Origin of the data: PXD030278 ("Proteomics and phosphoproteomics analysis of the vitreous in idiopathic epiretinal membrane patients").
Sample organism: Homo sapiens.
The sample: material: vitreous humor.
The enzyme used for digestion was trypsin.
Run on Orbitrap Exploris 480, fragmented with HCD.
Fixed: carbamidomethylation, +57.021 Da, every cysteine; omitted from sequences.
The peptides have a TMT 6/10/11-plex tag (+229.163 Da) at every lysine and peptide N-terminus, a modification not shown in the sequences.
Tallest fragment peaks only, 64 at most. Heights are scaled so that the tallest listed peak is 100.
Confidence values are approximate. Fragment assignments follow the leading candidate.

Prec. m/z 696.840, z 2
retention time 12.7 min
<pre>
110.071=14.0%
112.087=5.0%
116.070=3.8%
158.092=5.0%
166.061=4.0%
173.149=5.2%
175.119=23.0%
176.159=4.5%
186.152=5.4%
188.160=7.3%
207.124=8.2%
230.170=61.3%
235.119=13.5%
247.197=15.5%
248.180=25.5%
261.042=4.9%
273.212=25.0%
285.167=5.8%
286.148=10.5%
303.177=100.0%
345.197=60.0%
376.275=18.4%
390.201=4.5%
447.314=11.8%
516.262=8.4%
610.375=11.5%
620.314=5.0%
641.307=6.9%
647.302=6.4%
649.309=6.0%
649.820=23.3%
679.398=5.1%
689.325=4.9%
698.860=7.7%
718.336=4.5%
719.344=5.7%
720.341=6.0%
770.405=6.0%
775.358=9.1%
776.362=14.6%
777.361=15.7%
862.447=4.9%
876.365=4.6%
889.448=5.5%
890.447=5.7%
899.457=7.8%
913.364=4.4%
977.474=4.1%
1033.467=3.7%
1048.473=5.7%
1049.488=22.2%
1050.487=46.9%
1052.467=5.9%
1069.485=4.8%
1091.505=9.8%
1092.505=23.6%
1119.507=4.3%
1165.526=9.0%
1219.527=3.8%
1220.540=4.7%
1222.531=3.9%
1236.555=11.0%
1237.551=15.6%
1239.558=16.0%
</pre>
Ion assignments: 175.12 is y1 +R | 303.18 is y2 +Q | 1048.47 is y10 | 345.20 is b1 +N(deam) | 516.26 is b3 +GN | 647.30 is b4 +M | 718.34 is b5 +A | 775.36 is b6 +G | 158.09 is y1-NH3 | 285.17 is y2-H2O | 286.15 is y2-NH3 | 112.09 is imm. R-NH3 | 230.17 is intact tag
First choice: N(deam)GNMAGISDQR 0.99
Calculated mass: 1391.6666 Da | Share of listed intensity explained: 37% | Species: Homo sapiens | Observed mass: 1391.665 Da